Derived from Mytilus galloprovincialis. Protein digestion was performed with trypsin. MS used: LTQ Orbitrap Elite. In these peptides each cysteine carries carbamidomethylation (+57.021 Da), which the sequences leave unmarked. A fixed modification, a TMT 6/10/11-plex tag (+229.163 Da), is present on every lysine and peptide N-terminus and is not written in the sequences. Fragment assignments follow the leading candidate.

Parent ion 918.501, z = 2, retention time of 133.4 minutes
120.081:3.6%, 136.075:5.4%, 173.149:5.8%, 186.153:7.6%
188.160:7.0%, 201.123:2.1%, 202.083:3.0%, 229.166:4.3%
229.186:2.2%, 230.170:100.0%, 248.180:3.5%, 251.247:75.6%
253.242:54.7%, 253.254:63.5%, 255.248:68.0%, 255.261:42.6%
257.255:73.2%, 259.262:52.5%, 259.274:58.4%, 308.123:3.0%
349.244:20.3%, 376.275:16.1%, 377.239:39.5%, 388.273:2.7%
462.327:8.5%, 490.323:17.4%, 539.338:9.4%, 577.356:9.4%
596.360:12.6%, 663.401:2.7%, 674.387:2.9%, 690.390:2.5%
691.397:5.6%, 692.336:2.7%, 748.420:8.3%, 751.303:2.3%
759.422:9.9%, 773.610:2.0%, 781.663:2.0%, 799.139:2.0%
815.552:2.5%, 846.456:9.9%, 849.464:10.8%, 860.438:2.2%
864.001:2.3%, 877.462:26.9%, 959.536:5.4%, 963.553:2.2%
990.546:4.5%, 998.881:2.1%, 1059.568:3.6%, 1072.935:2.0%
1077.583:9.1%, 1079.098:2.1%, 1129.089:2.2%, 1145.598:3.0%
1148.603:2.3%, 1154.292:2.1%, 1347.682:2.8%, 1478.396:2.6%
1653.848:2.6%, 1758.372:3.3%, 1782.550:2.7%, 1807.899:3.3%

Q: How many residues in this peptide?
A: Length: 12 residues.

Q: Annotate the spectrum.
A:
376.275,y1
539.338,y2
596.360,y3
759.422,y4
846.456,y5
959.536,y6
1145.598,y8
377.239,b1
490.323,b2
577.356,b3
691.397,b4
748.420,b5
877.462,b6
990.546,b7
1077.583,b8
860.438,b6-NH3
1059.568,b8-H2O
349.244,a1
462.327,a2
663.401,a4
849.464,a6
308.123,int. SYG
120.081,imm(F)
136.075,imm(Y)
230.170,intact tag

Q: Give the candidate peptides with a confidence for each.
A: {"FLSNGELSYGYK": 0.99}

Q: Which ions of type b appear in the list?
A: b1, b2, b3, b4, b5, b6, b7 and b8.

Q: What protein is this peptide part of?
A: Vitellinogen open beta-sheet domain-containing protein (MGAL_10B011716, A0A8B6HL13), residues 1990 to 2001; number of other genes with the same peptide: 1.